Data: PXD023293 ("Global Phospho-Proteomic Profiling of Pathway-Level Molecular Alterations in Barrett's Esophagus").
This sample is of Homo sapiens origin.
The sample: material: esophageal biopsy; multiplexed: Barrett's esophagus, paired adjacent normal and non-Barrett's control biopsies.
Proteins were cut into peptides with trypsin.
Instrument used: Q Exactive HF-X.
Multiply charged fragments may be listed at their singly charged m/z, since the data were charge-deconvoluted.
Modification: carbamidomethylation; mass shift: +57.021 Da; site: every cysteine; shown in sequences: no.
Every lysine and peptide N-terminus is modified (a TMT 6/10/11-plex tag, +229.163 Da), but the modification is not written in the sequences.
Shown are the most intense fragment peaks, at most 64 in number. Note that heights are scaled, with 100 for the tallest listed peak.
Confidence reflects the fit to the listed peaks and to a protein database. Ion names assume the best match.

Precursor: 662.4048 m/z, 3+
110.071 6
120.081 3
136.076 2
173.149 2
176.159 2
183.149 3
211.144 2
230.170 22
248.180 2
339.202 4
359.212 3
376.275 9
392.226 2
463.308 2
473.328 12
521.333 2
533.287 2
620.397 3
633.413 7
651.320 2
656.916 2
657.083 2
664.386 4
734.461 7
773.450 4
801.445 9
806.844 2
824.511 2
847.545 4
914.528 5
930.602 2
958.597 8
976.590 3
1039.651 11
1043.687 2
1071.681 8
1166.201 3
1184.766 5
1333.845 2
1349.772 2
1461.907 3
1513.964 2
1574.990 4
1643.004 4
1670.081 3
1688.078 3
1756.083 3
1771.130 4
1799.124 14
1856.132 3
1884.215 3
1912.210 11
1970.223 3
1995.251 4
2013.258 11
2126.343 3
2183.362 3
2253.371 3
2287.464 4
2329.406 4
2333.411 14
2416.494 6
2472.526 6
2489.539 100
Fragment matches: 110.071 -> imm H | 120.081 -> imm F | 230.170 -> whole tag | 376.275 -> y(1) | 473.328 -> y(2) | 620.397 -> y(3) | 664.386 -> b(4) | 773.450 -> a(5) | 801.445 -> b(5) | 914.528 -> b(6) | 1071.681 -> y(7) | 1184.766 -> y(8)
Top hit: LFSSHLPIQLFPK, probability 0.99
PTMs: only the fixed ones
Chemical formula: C91[13C]8H155N19[15N]2O21
Monoisotopic mass: 1984.1915 Da
Share of listed intensity explained: 23%
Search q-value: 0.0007
Protein's organism: Homo sapiens